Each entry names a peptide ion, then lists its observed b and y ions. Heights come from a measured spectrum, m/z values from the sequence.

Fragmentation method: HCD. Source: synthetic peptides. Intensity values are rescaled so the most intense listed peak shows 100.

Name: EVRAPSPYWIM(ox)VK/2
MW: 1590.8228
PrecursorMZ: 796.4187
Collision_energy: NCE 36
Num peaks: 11
147.1128 39 y1
246.1812 30 y2
369.2007 14 b7(2+)
385.2194 13 b3
393.2166 28 y3
506.3007 11 y4
543.7720 36 b9(2+)
640.3413 27 b6
900.4574 100 b8
1086.5367 57 b9
1199.6207 19 b10

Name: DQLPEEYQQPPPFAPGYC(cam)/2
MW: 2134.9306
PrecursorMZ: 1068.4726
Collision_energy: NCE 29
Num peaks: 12
179.0485 23 y1
244.0928 11 b2
342.1118 14 y2
399.1333 4 y3
496.1860 100 y4
567.2231 16 y5
712.3148 4 b6
811.3444 4 y7
875.3781 5 b7
908.3971 18 y8
1005.4499 74 y9
1131.4952 15 b9

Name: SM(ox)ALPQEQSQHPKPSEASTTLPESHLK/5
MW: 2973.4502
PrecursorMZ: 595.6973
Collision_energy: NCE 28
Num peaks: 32
147.1128 4 y1
235.0747 23 b2
242.6475 1 y4(2+)
260.1969 2 y2
306.1118 47 b3
355.6952 79 y6(2+)
397.2558 2 y3
412.2372 5 y7(2+)
419.1959 28 b4
462.7611 1 y8(2+)
484.2878 7 y4
516.2487 2 b5
556.8010 1 y10(2+)
574.6404 1 y16(3+)
613.3304 7 y5
621.6282 1 b17(3+)
627.2826 1 b11(2+)
644.3073 3 b6
650.6389 2 b18(3+)
684.3215 1 b19(3+)
692.0236 2 y19(3+)
710.3832 100 y6
734.7098 1 y20(3+)
748.8832 1 y14(2+)
773.3498 2 b7
777.7240 3 y21(3+)
820.4102 1 y22(3+)
823.4672 5 y7
852.7612 5 y23(3+)
861.4570 2 y16(2+)
1025.9785 1 b19(2+)
1076.5024 1 b20(2+)

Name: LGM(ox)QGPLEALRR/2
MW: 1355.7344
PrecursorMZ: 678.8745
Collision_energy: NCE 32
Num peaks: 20
171.1128 11 b2
175.1190 100 y1
318.1482 14 b3
427.7640 14 y7(2+)
446.2068 7 b4
456.2747 23 y8(2+)
503.2282 7 b5
515.3412 29 y4
520.3040 19 y9(2+)
593.8217 9 y10(2+)
622.3324 12 y11(2+)
644.3839 17 y5
713.3651 3 b7
757.4679 3 y6
842.4077 5 b8
854.5207 14 y7
911.5421 16 y8
913.4448 3 b9
1039.6007 4 y9
1182.6300 12 b11

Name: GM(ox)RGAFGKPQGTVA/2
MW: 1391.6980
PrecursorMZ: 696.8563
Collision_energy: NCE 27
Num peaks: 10
361.1653 6 b3
489.2238 10 b5
523.7637 19 b10(2+)
552.2744 10 b11(2+)
572.3038 71 y6
602.7982 37 b12(2+)
636.2922 20 b6
652.3324 100 b13(2+)
757.4203 38 y8
821.4087 53 b8

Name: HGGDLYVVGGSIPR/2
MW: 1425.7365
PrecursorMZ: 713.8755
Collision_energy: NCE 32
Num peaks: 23
175.1190 8 y1
195.0876 90 b2
252.1091 10 b3
272.1717 20 y2
367.1360 60 b4
385.2558 3 y3
472.2878 3 y4
480.2201 35 b5
529.3093 8 y5
586.3307 54 y6
643.2834 36 b6
685.3992 66 y7
742.3519 26 b7
784.4676 55 y8
841.4203 16 b8
898.4418 3 b9
947.5309 59 y9
1042.4952 4 b11
1060.6150 41 y10
1155.5793 3 b12
1175.6418 11 y11
1232.6633 45 y12
1289.6848 100 y13

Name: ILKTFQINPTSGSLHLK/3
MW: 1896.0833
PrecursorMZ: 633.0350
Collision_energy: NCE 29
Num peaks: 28
147.1128 15 y1
227.1754 28 b2
260.1969 7 y2
355.2704 5 b3
366.2262 9 b6(2+)
397.2558 10 y3
421.7402 3 y8(2+)
456.3181 3 b4
470.2665 64 y9(2+)
479.7896 10 b8(2+)
510.3398 4 y4
527.2880 11 y10(2+)
528.3160 3 b9(2+)
597.3719 16 y5
654.3933 23 y6
721.3936 4 y13(2+)
731.4450 42 b6
741.4254 77 y7
771.9174 4 y14(2+)
819.4541 8 b15(2+)
835.9648 28 y15(2+)
842.4730 30 y8
844.5291 26 b7
892.5069 15 y16(2+)
939.5258 100 y9
958.5720 27 b8
1053.5687 22 y10
1166.6528 3 y11

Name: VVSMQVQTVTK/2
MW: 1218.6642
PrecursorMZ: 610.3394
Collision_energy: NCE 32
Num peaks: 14
147.1128 9 y1
199.1441 42 b2
248.1605 12 y2
286.1761 17 b3
347.2289 5 y3
402.2347 3 y7(2+)
448.2766 15 y4
545.2752 4 b5
576.3351 20 y5
675.4036 28 y6
803.4622 30 y7
934.5026 14 y8
1021.5347 100 y9
1120.6030 7 y10

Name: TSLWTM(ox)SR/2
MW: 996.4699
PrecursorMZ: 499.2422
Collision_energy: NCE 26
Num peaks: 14
175.1190 2 y1
189.0870 28 b2
262.1510 4 y2
302.1711 9 b3
348.6603 10 y5(2+)
405.2024 27 y6(2+)
409.1864 9 y3
448.7184 3 y7(2+)
488.2504 6 b4
510.2341 64 y4
589.2980 1 b5
696.3134 100 y5
809.3975 42 y6
896.4294 7 y7

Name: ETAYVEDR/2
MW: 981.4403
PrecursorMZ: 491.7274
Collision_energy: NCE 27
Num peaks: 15
175.1190 8 y1
231.0975 9 b2
259.6321 1 y4(2+)
290.1459 15 y2
302.1347 5 b3
341.1638 13 y5(2+)
376.6823 3 y6(2+)
419.1885 83 y3
427.2061 1 y7(2+)
465.1980 1 b4
518.2569 100 y4
564.2664 1 b5
681.3203 47 y5
752.3574 46 y6
853.4050 3 y7

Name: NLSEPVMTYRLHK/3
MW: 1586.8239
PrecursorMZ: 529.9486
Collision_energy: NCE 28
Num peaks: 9
147.1128 11 y1
228.1343 22 b2
572.8184 83 y9(2+)
637.3397 13 y10(2+)
680.8557 100 y11(2+)
716.4202 8 y5
817.4679 9 y6
948.5084 14 y7
1144.6295 9 y9